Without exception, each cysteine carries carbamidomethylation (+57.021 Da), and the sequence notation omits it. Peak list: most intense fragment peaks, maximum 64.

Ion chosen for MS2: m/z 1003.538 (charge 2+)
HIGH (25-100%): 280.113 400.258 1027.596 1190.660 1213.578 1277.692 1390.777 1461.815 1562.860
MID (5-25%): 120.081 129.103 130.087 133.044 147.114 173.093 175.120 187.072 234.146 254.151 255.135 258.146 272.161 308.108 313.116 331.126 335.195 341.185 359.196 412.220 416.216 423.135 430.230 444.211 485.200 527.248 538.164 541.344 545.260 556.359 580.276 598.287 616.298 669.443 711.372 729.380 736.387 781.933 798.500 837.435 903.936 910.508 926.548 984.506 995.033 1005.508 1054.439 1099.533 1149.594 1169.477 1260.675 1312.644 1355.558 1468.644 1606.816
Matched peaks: {"129.103": "y_1-H2O", "130.087": "y_1-NH3", "147.114": "y_1", "173.093": "TA internal", "187.072": "b_2", "254.151": "PGV internal", "258.146": "SGL internal", "272.161": "GLT internal", "313.116": "b_4-H2O", "331.126": "b_4", "359.196": "SGLT internal", "400.258": "y_4", "416.216": "a_5", "444.211": "b_5", "527.248": "b_6-H2O", "545.260": "b_6", "556.359": "y_5", "598.287": "b_7-H2O", "616.298": "b_7", "669.443": "y_6", "711.372": "b_8-H2O", "729.380": "b_8", "781.933": "y_14 2+", "910.508": "y_17 2+", "926.548": "y_8", "1027.596": "y_9", "1190.660": "y_10", "1260.675": "y_11-NH3", "1277.692": "y_11", "1390.777": "y_12", "1461.815": "y_13", "1562.860": "y_14", "1606.816": "b_15"}
Rank 1: ADSGLTALSYTQELRPGVK - very high
Chemical formula: C87H144N24O30; Explained intensity: 63%; Source protein: Mitochondrial outer membrane protein porin (POR1, P83781); Location: 237-255; Specificity: one end was not made by the enzyme; Stretches of unproven order: A1-D2, S3-G4, Q12-E13, P16-V18

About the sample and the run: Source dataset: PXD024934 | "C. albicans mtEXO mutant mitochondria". The sample derives from Candida albicans. Sample conditions: material: isolated mitochondria; extract: FASP trypsin digest. Digestion: trypsin. Setup: LTQ Orbitrap Elite, HCD.